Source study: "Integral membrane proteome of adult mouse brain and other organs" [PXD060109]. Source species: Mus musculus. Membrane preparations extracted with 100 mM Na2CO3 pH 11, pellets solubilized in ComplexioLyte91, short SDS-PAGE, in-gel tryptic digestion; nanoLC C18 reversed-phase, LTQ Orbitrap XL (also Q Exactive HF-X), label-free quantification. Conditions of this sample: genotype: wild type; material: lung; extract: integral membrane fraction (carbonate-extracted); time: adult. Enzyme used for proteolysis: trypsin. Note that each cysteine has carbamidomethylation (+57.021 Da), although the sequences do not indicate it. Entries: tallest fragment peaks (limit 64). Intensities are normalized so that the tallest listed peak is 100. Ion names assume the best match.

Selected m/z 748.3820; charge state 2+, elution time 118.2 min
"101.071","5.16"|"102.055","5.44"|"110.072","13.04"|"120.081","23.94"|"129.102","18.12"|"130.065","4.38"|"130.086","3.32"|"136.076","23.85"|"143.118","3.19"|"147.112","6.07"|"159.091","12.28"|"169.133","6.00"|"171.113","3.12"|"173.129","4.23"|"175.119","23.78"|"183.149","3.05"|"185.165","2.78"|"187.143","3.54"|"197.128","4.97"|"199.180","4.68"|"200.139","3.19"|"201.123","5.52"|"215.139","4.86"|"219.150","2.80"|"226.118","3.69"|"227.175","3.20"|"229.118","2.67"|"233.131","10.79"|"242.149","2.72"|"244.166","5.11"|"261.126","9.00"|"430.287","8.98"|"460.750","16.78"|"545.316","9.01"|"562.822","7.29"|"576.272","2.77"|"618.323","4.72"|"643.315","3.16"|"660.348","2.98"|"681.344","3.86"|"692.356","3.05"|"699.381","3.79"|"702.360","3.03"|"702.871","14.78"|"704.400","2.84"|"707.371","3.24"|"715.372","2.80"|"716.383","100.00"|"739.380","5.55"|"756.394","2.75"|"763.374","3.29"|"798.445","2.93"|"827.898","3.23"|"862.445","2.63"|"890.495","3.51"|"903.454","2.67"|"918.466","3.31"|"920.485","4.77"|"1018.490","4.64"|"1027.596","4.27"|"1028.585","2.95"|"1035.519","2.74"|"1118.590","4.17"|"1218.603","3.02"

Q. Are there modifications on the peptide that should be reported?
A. Yes, the peptide is modified: oxidation on M1.

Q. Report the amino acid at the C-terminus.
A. It is arginine (R).

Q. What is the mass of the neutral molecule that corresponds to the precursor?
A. 1494.749 Da = 2 × (m/z − 1.00728).

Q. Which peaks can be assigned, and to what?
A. 120.081 is immonium F, 175.119 is y1, 197.128 is b2-CH4SO, 233.131 is a2, 261.126 is b2, 430.287 is y3, 460.750 is y7^2, 545.316 is y4, 576.272 is b5, 618.323 is y10^2, 643.315 is y5-NH3, 660.348 is y5, 716.383 is p-CH4SO^2, 739.380 is p-H2O^2, 756.394 is y6-NH3, 903.454 is y7-NH3, 920.485 is y7, 1018.490 is y8-NH3, 1035.519 is y8, 1218.603 is y10-NH3

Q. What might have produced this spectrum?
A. M[+15.9949]LSLDFLDDVRR
Posterior probability: 99%
Close rivals: none in contention

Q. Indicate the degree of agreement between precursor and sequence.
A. The m/z should be 748.3823 in theory, so the error is -0.4 ppm.

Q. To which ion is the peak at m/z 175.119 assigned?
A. That's y1 at m/z 175.119, in other words the last residue (R), charge 1+.

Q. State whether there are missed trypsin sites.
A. The chain stayed uncut after R11, which makes 1.